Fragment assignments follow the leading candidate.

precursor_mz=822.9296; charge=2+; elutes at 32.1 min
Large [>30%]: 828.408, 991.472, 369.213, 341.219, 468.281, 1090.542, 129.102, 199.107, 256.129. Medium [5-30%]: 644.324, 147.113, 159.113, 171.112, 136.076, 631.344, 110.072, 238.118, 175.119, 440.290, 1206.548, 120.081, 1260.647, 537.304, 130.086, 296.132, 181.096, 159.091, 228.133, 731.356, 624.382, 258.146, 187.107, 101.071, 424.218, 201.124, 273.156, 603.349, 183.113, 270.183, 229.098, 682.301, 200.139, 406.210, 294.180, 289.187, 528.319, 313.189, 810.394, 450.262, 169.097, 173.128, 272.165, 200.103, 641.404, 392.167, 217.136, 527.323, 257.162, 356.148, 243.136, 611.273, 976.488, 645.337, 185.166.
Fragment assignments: y1-H2O (129.102), y1-NH3 (130.086), Imm-Y (136.076), y1 (147.113), a2 (159.113), b2-H2O (169.097), b2 (187.107), y2-H2O (200.139), y2-NH3 (201.124), int PTG-H2O (238.118), int PTG (256.129), int GLV (270.183), y3 (289.187), int PEE (356.148), int PTGL (369.213), b5-H2O (424.218), int PTGLV (468.281), b6-H2O (537.304), int PTGLVY (631.344), y6 (644.324), y7 (731.356), y8-H2O (810.394), y8 (828.408), y9 (991.472), y10 (1090.542), y12 (1260.647)
ID: SVPTGLVYPSPEEAAK - high
Elemental formula: C74H117N17O25
Calculated mass: 1643.8407 Da
Mass error: +2.4 ppm
Matched intensity: 61%
Bond coverage: 9 of 15
Specificity: one end was not made by the enzyme

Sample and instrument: The sample comes from Prorocentrum donghaiense. Experimental condition: material: cells (field phytoplankton); setting: coastal sea, dinoflagellate bloom area; extract: tryptic peptides, high-pH reversed-phase fraction. Digestion protease: trypsin. Recorded with HCD fragmentation (instrument: Q Exactive HF).